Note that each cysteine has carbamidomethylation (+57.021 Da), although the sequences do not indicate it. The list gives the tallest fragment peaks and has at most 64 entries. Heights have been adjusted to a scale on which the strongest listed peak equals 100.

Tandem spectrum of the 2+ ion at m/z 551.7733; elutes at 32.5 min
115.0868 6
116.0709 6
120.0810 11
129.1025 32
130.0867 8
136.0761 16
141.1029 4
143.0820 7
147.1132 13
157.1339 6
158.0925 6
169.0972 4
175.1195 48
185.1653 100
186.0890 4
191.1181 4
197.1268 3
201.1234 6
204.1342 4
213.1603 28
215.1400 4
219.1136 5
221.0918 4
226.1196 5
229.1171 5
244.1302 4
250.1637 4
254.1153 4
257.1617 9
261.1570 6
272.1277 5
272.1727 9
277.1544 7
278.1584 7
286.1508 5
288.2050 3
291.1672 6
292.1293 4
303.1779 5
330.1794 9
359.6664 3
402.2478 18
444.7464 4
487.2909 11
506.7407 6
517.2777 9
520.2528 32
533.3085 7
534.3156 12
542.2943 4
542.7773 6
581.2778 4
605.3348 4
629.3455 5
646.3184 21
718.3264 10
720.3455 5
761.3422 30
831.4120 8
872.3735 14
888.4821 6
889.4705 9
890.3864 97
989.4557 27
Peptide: IVEDEDVQR
Assignment confidence: near certain
Mods: none | Chemical formula: C45H75N13O19 | Calculated monoisotopic mass: 1101.5302 Da | Share of listed intensity explained: 54% | Bonds covered: 8 of 8 | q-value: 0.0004 | Source protein: Uncharacterized protein (A0A8R1WJV7) | Species: Bombyx mori
Annotation:
ion	m/z
y1	175.1195
y2	303.1779
y3	402.2478
y4	517.2777
y5	646.3184
y6	761.3422
y7	890.3864
y8	989.4557
b2	213.1603
y1-17	158.0925
y2-17	286.1508
y7-18	872.3735
a2	185.1653
int. VE-28	201.1234
int. VE	229.1171

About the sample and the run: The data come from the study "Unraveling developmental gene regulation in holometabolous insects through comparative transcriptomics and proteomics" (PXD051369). Organism: Bombyx mori. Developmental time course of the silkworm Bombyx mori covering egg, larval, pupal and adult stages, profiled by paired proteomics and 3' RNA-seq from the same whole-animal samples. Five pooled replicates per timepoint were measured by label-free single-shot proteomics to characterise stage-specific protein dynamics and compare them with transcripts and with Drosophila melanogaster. Conditions of this sample: material: whole animal; time: pupa, day 3 post-pupation; stage: pupa. The digest was prepared with trypsin. MS/MS on Orbitrap Exploris 480, fragmentation by HCD.